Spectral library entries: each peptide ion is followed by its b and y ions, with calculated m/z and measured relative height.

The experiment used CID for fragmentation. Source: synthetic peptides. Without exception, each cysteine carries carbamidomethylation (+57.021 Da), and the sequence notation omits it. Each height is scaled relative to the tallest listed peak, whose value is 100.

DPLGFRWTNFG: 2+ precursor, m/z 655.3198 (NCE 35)
213.087:1.0 <b2>
223.108:7.0 <y2>
326.171:10.0 <b3>
337.151:4.0 <y3>
383.193:7.0 <b4>
438.198:3.0 <y4>
487.248:3.0 <b8 2+>
530.261:11.0 <b5>
544.270:17.0 <b9 2+>
549.280:11.0 <y9 2+>
597.806:9.0 <y10 2+>
617.804:100.0 <b10 2+>
624.278:9.0 <y5>
686.362:11.0 <b6>
780.379:15.0 <y6>
872.441:11.0 <b7>
927.447:14.0 <y7>
973.489:22.0 <b8>
984.469:34.0 <y8>
1087.532:31.0 <b9>
1097.553:4.0 <y9>

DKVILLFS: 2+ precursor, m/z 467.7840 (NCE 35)
244.129:5.0 <b2>
253.118:63.0 <y2>
341.729:2.0 <b6 2+>
343.198:6.0 <b3>
366.202:33.0 <y3>
410.271:2.0 <y7 2+>
415.263:92.0 <b7 2+>
456.282:100.0 <b4>
479.286:75.0 <y4>
569.366:45.0 <b5>
592.370:7.0 <y5>
682.450:85.0 <b6>
691.439:12.0 <y6>
829.518:56.0 <b7>

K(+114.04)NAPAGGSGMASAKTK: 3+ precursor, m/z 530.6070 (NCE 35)
248.160:6.0 <y2>
267.666:2.0 <y5 2+>
298.661:2.0 <b5 2+>
303.184:8.0 <y6 2+>
327.172:2.0 <b6 2+>
355.683:4.0 <b7 2+>
357.188:11.0 <b2>
368.705:8.0 <y7 2+>
376.255:11.0 <y3>
397.215:19.0 <y8 2+>
399.199:9.0 <b8 2+>
428.225:35.0 <b3>
440.731:21.0 <y9 2+>
447.293:13.0 <y4>
469.242:10.0 <y10 2+>
493.230:100.0 <b10 2+>
497.753:26.0 <y11 2+>
525.278:1.0 <b4>
534.325:4.0 <y5>
572.264:4.0 <b12 2+>
581.798:81.0 <y13 2+>
596.315:14.0 <b5>
605.362:77.0 <y6>
607.783:13.0 <b13 2+>
617.316:64.0 <y14 2+>
653.337:9.0 <b6>
671.830:6.0 <b14 2+>
674.338:28.0 <y15 2+>
710.358:11.0 <b7>
722.354:13.0 <b15 2+>
736.402:13.0 <y7>
793.424:17.0 <y8>
797.390:9.0 <b8>
854.411:21.0 <b9>
985.452:3.0 <b10>
994.499:2.0 <y11>
1056.489:1.0 <b11>

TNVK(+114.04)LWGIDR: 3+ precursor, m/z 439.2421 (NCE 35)
175.119:2.0 <y1>
202.119:2.0 <y3 2+>
216.098:18.0 <b2>
230.629:3.0 <y4 2+>
279.156:3.0 <b4 2+>
290.146:9.0 <y2>
315.166:38.0 <b3>
323.669:44.0 <y5 2+>
335.698:13.0 <b5 2+>
380.211:15.0 <y6 2+>
403.230:15.0 <y3>
428.737:55.0 <b6 2+>
457.248:6.0 <b7 2+>
460.251:100.0 <y4>
501.280:21.0 <y7 2+>
513.790:5.0 <b8 2+>
550.814:42.0 <y8 2+>
557.304:10.0 <b4>
571.304:2.0 <b9 2+>
607.836:3.0 <y9 2+>
646.331:23.0 <y5>
670.388:22.0 <b5>
759.415:3.0 <y6>
856.468:2.0 <b6>

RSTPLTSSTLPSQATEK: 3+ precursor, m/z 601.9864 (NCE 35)
377.203:2.0 <y3>
380.695:16.0 <y7 2+>
415.722:1.0 <b8 2+>
437.237:6.0 <y8 2+>
448.240:14.0 <y4>
466.246:6.0 <b9 2+>
487.761:1.0 <y9 2+>
522.788:40.0 <b10 2+>
531.277:2.0 <y10 2+>
555.325:3.0 <b5>
571.314:2.0 <b11 2+>
574.793:3.0 <y11 2+>
576.299:3.0 <y5>
656.373:2.0 <b6>
663.331:2.0 <y6>
678.859:2.0 <b13 2+>
681.859:1.0 <y13 2+>
714.378:5.0 <b14 2+>
743.405:2.0 <b7>
760.384:100.0 <y7>
764.902:4.0 <b15 2+>
829.423:3.0 <b16 2+>
830.437:2.0 <b8>
873.468:7.0 <y8>
931.484:7.0 <b9>
974.515:2.0 <y9>
1044.568:7.0 <b10>

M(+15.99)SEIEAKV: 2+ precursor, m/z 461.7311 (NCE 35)
235.075:74.6 <b2>
246.181:52.7 <y2>
317.218:100.0 <y3>
344.697:5.5 <y6 2+>
364.117:49.1 <b3>
403.192:63.6 <b7 2+>
446.261:65.5 <y4>
477.201:25.5 <b4>
559.345:78.2 <y5>
606.244:58.2 <b5>
677.281:70.9 <b6>
688.388:52.7 <y6>
775.420:21.8 <y7>
805.376:36.4 <b7>

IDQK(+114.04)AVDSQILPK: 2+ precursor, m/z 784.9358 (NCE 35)
244.166:35.0 <y2>
357.250:32.0 <y3>
442.727:1.0 <b7 2+>
450.263:1.0 <y8 2+>
470.334:7.0 <y4>
485.782:7.0 <y9 2+>
550.273:1.0 <b9 2+>
598.392:10.0 <y5>
599.315:29.0 <b4>
606.851:13.0 <y10 2+>
663.357:1.0 <b11 2+>
670.352:52.0 <b5>
685.424:46.0 <y6>
711.883:4.0 <b12 2+>
728.394:60.0 <y12 2+>
769.420:36.0 <b6>
800.451:59.0 <y7>
884.447:22.0 <b7>
899.520:53.0 <y8>
970.557:78.0 <y9>
971.479:31.0 <b8>
1099.538:8.0 <b9>
1212.695:54.0 <y10>
1325.706:100.0 <b11>

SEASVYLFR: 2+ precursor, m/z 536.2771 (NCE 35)
175.119:4.0 <y1>
217.082:38.0 <b2>
288.119:19.0 <b3>
322.187:29.0 <y2>
375.151:9.0 <b4>
428.240:7.0 <y7 2+>
435.271:19.0 <y3>
474.219:24.0 <b5>
598.335:100.0 <y4>
637.283:8.0 <b6>
697.403:24.0 <y5>
750.367:13.0 <b7>
784.435:40.0 <y6>
855.472:83.0 <y7>
897.435:4.0 <b8>